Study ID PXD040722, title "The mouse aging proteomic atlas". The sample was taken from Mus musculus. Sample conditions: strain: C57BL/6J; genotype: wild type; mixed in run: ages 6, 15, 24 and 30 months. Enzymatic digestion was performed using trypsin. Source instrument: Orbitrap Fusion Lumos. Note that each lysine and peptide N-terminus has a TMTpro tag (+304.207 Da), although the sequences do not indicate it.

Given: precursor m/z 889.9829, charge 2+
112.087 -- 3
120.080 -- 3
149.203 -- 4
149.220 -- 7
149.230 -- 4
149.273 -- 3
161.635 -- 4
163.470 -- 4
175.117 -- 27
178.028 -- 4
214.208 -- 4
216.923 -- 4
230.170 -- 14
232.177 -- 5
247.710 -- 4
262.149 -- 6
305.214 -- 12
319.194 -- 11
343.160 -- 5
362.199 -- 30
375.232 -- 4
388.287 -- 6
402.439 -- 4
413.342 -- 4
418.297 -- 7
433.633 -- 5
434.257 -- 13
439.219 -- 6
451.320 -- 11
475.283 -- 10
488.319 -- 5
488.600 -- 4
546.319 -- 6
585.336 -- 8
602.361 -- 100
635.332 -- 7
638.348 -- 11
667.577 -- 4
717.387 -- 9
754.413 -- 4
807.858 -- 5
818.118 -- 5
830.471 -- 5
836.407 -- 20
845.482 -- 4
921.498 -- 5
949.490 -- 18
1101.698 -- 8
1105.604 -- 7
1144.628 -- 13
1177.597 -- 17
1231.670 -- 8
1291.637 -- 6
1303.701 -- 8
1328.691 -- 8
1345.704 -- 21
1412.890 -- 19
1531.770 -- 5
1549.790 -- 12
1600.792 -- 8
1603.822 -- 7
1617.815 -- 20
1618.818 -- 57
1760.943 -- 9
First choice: ENSSNILDNLLSR
ID confidence: 0.99
Modified residues: only the fixed ones
Elemental formula: C68[13C]7H128N20[15N]2O27
Precursor mass error: +1.0 ppm
Explained intensity: 47%
Precursor neutral mass: 1777.951 Da
Stretches of unproven order: S4-N5
Assigned peaks: 175.117 = y1+ | 262.149 = y2+ | 375.232 = y3+ | 488.319 = y4+ | 602.361 = y5+ | 717.387 = y6+ | 830.471 = y7+ | 1144.628 = y10+ | 1231.670 = y11+ | 1345.704 = y12+ | 434.257 = b1+ | 635.332 = b3+ | 836.407 = b5+ | 949.490 = b6+ | 1177.597 = b8+ | 1291.637 = b9+ | 585.336 = y5-NH3+ | 1328.691 = y12-NH3+ | 921.498 = a6+ | 343.160 = int LDN | 112.087 = imm. R-NH3 | 305.214 = cleaved tag